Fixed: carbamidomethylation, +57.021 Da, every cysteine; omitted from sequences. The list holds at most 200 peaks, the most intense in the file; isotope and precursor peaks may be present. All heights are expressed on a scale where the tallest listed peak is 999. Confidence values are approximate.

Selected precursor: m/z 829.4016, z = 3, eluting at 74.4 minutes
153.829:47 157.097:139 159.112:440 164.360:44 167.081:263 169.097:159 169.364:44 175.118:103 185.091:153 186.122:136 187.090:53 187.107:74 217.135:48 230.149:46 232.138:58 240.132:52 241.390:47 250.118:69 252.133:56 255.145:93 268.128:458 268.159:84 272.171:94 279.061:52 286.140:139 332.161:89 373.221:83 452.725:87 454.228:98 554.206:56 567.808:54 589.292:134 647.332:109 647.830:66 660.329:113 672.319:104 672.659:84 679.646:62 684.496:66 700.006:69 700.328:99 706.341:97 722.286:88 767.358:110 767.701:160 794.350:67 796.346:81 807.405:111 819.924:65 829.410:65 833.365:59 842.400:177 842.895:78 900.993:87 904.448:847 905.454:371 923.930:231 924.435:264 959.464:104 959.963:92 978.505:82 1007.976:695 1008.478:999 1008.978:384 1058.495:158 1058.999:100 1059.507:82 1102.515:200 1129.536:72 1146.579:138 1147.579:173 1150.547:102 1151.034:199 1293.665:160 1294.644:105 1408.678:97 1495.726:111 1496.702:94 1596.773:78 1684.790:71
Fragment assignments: 175.118 y1 +R, 272.171 y2 +P, 373.221 y3 +T, 589.292 y5 +SE, 660.329 y6 +A, 807.405 y7 +F, 904.448 y8 +P, 452.725 y8^2+, 1146.579 y11 +GGK, 1293.665 y12 +F, 647.332 y12^2+, 1408.678 y13 +D, 1495.726 y14 +S, 1596.773 y15 +T, 842.400 y16^2+ +S, 923.930 y17^2+ +Y, 959.464 y18^2+ +A, 1007.976 y19^2+ +P, 1058.495 y20^2+ +T, 1150.547 y22^2+ +PS, 767.358 y22^3+, 187.107 b2 +SV, 255.145 y2-NH3, 286.140 y5-H2O^2+, 169.097 b2-H2O, 454.228 b5-H2O, 159.112 a2, 157.097 internal PS-CO, 167.081 internal PS-H2O, 185.091 internal PS, 186.122 internal GK, 332.161 internal PAY, 647.830 y12^2+ isotope, 842.895 y16^2+ isotope, 905.454 y8 isotope, 924.435 y17^2+ isotope, 959.963 y18^2+ isotope, 1008.478 y19^2+ isotope, 1008.978 y19^2+ 2nd isotope, 1058.999 y20^2+ isotope, 1059.507 y20^2+ 2nd isotope, 1147.579 y11 isotope
Possible identities:
1) SVPSTPAYSTSDFGGKPFASETPR (0.99)
PTMs: none
Formula: C110H164N28O38
Theoretical neutral mass: 2485.1761 Da
Precursor mass error: +2.7 ppm
Matched intensity: 71%
Bonds covered: 18 of 23
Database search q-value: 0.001
Order not shown by the fragments: S1-V2, P3-S4, G14-K16, S20-E21

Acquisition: Species of origin: Arabidopsis thaliana. Cleavage enzyme: trypsin.